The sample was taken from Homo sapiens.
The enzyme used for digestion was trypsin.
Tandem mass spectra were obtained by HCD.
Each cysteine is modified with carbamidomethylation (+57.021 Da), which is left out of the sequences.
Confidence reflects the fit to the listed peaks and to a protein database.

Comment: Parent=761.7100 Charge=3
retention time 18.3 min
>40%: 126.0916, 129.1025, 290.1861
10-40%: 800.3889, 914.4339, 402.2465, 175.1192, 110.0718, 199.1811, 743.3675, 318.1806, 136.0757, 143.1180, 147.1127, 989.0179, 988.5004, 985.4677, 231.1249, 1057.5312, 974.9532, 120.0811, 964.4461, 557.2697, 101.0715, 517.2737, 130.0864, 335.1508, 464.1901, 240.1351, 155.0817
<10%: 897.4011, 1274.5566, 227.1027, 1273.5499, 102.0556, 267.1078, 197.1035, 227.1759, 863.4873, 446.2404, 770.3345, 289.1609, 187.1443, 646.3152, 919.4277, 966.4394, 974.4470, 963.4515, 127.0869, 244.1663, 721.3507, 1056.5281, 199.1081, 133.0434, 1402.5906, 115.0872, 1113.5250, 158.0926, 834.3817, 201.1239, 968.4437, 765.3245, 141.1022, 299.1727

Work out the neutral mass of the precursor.
2282.108 Da, the result of (m/z minus 1.00728) times 3.

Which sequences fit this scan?
[Acetyl]-KFQGIKHECQANGPEDLNR (confidence 90%)

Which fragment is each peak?
101.0715 is immonium Q | 102.0556 is immonium E | 110.0718 is immonium H | 120.0811 is immonium F | 127.0869 is internal GP-CO | 133.0434 is immonium C(cam) | 143.1180 is a1 | 155.0817 is internal GP | 158.0926 is y1-NH3 | 175.1192 is y1 | 199.1081 is internal PE-CO | 227.1027 is internal PE | 267.1078 is internal HE | 289.1609 is y2 | 290.1861 is a2 | 299.1727 is internal QGI | 318.1806 is b2 | 402.2465 is y3 | 446.2404 is b3 | 517.2737 is y4 | 557.2697 is y10++ | 646.3152 is y5 | 743.3675 is y6 | 770.3345 is y13++ | 800.3889 is y7 | 834.3817 is y14++ | 863.4873 is b7-H2O | 897.4011 is y8-NH3 | 914.4339 is y8 | 919.4277 is y16++ | 968.4437 is y9-NH3 | 974.4470 is y17-H2O++ | 974.9532 is y17-NH3++ | 985.4677 is y9 | 1113.5250 is y10 | 1273.5499 is y11 | 1274.5566 is y11 iso1 | 1402.5906 is y12

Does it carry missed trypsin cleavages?
Missed cleavage count: 2; located after K1 and K6.

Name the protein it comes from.
Destrin (DSTN, P60981), residues 127 to 145.

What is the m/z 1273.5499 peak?
That's y11 at m/z 1273.5499, in other words the last 11 residues (CQANGPEDLNR), charge 1+.

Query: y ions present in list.
y1, y2, y3, y4, y5, y6, y7, y8, y9, y10, y11, y12, y13, y14 and y16.